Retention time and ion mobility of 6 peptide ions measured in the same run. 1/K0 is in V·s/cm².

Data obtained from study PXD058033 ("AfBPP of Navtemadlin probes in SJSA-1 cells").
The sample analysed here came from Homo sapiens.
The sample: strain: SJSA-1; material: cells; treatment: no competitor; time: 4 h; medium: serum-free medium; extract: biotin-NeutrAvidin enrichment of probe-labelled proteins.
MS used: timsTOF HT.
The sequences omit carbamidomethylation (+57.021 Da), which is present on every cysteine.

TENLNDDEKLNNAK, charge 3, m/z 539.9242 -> 1/K0 0.902, RT 4.4 min
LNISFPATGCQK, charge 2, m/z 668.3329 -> 1/K0 0.984, RT 12.1 min
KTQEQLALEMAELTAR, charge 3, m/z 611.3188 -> 1/K0 0.913, RT 14.8 min
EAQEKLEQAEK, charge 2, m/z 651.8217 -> 1/K0 0.989, RT 3.2 min
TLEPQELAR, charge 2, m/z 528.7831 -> 1/K0 0.899, RT 8.2 min
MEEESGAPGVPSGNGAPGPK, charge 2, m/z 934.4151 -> 1/K0 1.104, RT 6.6 min